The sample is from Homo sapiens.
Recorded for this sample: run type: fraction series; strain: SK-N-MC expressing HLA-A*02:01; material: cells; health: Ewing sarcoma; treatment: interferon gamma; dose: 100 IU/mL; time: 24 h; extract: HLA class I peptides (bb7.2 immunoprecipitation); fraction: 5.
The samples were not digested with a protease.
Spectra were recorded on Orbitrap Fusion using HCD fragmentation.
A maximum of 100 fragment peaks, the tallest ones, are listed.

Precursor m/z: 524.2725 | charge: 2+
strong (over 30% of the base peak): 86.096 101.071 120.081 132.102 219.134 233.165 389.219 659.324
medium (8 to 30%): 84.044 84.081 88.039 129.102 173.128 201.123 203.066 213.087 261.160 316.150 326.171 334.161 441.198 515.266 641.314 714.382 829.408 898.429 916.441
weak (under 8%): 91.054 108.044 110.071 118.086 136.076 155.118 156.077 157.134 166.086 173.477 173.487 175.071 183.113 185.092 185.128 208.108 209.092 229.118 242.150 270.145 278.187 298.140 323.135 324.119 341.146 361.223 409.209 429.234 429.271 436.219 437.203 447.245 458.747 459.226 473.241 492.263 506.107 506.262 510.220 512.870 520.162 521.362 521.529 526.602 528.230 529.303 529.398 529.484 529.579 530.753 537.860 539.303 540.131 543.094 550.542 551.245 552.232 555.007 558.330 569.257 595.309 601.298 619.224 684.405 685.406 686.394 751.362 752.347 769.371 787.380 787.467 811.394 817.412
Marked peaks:
| m/z | ion |
|---|---|
| 132.102 | y1 +L |
| 219.134 | y2 +S |
| 334.161 | y3 +D |
| 447.245 | y4 +L |
| 659.324 | y6 +PD |
| 787.380 | y7 +Q |
| 261.160 | b2 +FL |
| 389.219 | b3 +Q |
| 601.298 | b5 +PD |
| 714.382 | b6 +L |
| 829.408 | b7 +D |
| 916.441 | b8 +S |
| 201.123 | y2-H2O |
| 316.150 | y3-H2O |
| 429.234 | y4-H2O |
| 641.314 | y6-H2O |
| 769.371 | y7-H2O |
| 811.394 | b7-H2O |
| 898.429 | b8-H2O |
| 233.165 | a2 |
| 361.223 | a3 |
| 515.266 | precursor-H2O++ |
| 175.071 | DS-CO internal |
| 185.092 | PD-CO internal |
| 203.066 | DS internal |
| 213.087 | PD internal |
| 229.118 | DL internal |
| 242.150 | LQ internal |
| 326.171 | PDL internal |
| 341.146 | QPD internal |
| 441.198 | PDLD internal |
| 528.230 | PDLDS internal |
| 84.044 | immonium Q-NH3 |
| 86.096 | immonium L/I |
| 88.039 | immonium D |
| 101.071 | immonium Q |
| 120.081 | immonium F |
Proposed sequence: FLQPDLDSL
Match probability: 99%
Lower-ranked matches: -
Mods: none | Calculated monoisotopic mass: 1046.5284 Da | Mass error: +1.9 ppm | Intensity explained: 78% | Cleavages seen: 6 of 8 | Measured neutral mass: 1046.530 Da | Residues the ladder does not order: F1-L2, P4-D5